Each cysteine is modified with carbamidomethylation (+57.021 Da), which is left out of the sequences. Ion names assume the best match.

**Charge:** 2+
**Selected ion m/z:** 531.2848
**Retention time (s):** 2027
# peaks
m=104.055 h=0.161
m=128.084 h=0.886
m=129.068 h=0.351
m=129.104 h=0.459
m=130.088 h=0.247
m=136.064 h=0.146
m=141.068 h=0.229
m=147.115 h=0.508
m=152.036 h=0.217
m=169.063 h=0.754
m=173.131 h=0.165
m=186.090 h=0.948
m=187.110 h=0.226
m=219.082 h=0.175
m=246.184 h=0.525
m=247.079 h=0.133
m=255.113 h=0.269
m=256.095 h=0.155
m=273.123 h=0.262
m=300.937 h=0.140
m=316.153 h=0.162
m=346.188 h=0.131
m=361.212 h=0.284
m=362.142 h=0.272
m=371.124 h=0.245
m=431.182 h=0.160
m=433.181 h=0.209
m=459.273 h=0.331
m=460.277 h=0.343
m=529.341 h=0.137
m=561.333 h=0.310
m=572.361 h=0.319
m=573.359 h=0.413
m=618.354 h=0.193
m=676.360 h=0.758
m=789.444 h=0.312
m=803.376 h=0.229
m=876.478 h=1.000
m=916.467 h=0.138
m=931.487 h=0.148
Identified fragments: y1-H2O at 129.104 | y1-NH3 at 130.088 | y1 at 147.115 | b2-NH3 at 169.063 | b2 at 186.090 | y2 at 246.184 | b3-H2O at 255.113 | b3-NH3 at 256.095 | b3 at 273.123 | internal SID at 316.153 | y3 at 361.212 | internal DTVD at 431.182 | y4 at 460.277 | y5 at 561.333 | y6 at 676.360 | y7 at 789.444 | y8 at 876.478
Hits:
  GQSIDTVDVK (firm)
Elemental formula: C44H76N12O18; Theoretical neutral mass: 1060.5401 Da; Matched intensity: 57%; Cleavages seen: 8 of 9; Neutral mass: 1060.555 Da

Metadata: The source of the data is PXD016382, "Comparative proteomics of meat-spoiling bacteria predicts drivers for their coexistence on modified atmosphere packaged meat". Conditions of this sample: material: bacterial cells; medium: meat simulation medium; time: exponential growth phase. The digestion used trypsin. Measured on Q Exactive HF-X (HCD).